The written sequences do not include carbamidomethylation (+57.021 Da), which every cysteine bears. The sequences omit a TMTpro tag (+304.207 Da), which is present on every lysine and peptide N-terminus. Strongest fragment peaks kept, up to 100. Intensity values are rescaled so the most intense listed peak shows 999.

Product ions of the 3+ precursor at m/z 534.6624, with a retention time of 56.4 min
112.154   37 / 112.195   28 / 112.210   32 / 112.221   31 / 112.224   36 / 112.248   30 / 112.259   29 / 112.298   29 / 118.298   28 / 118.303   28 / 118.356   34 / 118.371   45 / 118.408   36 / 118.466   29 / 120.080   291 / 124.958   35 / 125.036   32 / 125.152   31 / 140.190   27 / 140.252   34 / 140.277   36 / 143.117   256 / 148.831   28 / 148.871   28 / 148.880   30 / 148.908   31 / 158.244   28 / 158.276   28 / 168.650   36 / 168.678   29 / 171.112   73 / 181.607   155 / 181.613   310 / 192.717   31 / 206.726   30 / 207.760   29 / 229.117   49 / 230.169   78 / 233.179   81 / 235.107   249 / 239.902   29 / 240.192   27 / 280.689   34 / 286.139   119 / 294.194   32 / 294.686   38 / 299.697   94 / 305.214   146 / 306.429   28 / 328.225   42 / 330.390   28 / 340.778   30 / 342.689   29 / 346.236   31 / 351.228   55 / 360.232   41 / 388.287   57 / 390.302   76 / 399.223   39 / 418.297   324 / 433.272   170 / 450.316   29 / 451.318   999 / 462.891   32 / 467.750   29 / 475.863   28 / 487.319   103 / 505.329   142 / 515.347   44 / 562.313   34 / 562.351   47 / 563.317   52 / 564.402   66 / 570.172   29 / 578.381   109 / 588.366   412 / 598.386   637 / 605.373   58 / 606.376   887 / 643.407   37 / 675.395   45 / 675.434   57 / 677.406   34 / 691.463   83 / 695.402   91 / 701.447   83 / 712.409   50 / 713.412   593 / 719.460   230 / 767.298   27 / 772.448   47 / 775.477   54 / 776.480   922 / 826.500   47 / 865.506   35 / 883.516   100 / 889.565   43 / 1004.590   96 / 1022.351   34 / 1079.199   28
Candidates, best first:
1. ISTIGIDFK	near certain
Mods: only the fixed ones
Chemical formula: C62[13C]14H126N12[15N]4O20
Calculated mass: 1600.9685 Da
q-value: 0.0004
Order not shown by the fragments: none
Fragment assignments: F immonium = 120.080 | int(IG-CO) = 143.117 | int(IG) = 171.112 | int(ID) = 229.117 | int(GID) = 286.139 | y2++ = 299.697 | cleaved tag = 305.214 | a1 = 390.302 | int(IGID) = 399.223 | b1 = 418.297 | y1 = 451.318 | b2-H2O = 487.319 | b2 = 505.329 | a3 = 578.381 | b3-H2O = 588.366 | y2 = 598.386 | b3 = 606.376 | a4 = 691.463 | y3-H2O = 695.402 | b4-H2O = 701.447 | y3 = 713.412 | b4 = 719.460 | b5 = 776.480 | y4 = 826.500 | y5-H2O = 865.506 | y5 = 883.516 | b6 = 889.565 | b7 = 1004.590

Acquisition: Source species: Homo sapiens. The study asks why Merkel cell carcinoma cells are sensitive to PRMT5 inhibition. Cells were treated with a PRMT5 inhibitor for 4, 8 or 12 days and profiled by multiplexed TMT proteomics, alongside CRISPR screening and transcriptome analysis of detained intron splicing. Sample conditions: material: Merkel cell carcinoma cells. Digestion: trypsin. Acquisition: HCD on Orbitrap Eclipse.